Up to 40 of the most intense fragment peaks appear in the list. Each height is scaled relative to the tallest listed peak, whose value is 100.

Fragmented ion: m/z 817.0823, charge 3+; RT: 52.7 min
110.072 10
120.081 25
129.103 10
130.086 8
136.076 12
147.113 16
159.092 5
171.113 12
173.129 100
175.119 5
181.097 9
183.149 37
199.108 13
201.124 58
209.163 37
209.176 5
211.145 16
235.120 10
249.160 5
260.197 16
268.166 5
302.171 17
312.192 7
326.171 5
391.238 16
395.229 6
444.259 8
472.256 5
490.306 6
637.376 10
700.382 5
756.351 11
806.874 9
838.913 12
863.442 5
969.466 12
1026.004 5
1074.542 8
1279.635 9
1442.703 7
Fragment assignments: 110.072 immonium H | 120.081 immonium F | 129.103 y1-H2O | 130.086 y1-NH3 | 136.076 immonium Y | 147.113 y1 | 171.113 LG internal | 173.129 a2 | 181.097 TP-H2O internal | 183.149 PL-CO internal | 199.108 TP internal | 201.124 b2 | 211.145 PL internal | 235.120 PH internal | 260.197 y2 | 268.166 PLG internal | 302.171 b3 | 312.192 ITP internal | 391.238 y3 | 472.256 PLGGF internal | 490.306 y4 | 637.376 y5 | 838.913 y14++ | 863.442 y7-NH3 | 969.466 y17++ | 1026.004 y18++ | 1074.542 y19++ | 1279.635 y11 | 1442.703 y12
Peptide call: SITPLGGFPHYGEVNQDFVMIK
Confidence: very strong
Mods: none
Elemental formula: C113H169N27O32S
Precursor mass error: +4.2 ppm
Share of listed intensity explained: 83%
Cleavages seen: 12 of 21
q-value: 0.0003
Residues the ladder does not order: S1-I2, G6-F8, P9-H10, G12-D17

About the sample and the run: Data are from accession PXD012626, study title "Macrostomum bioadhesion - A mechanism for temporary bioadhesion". Organism of origin: Macrostomum lignano. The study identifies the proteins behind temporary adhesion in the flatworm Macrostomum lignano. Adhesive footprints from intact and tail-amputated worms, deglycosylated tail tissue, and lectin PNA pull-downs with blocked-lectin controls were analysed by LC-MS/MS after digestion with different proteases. Footprint, tail tissue or PNA pull-down proteins reduced (DTT), alkylated (iodoacetamide), digested with trypsin, chymotrypsin, V8, LysC or LysN, ZipTip C18 cleanup; nano-HPLC C18 column coupled to Q Exactive. Conditions of this sample: strain: DV1; material: tail tissue; extract: deglycosylated. Protein digestion was performed with trypsin. Run on Q Exactive, fragmented with HCD.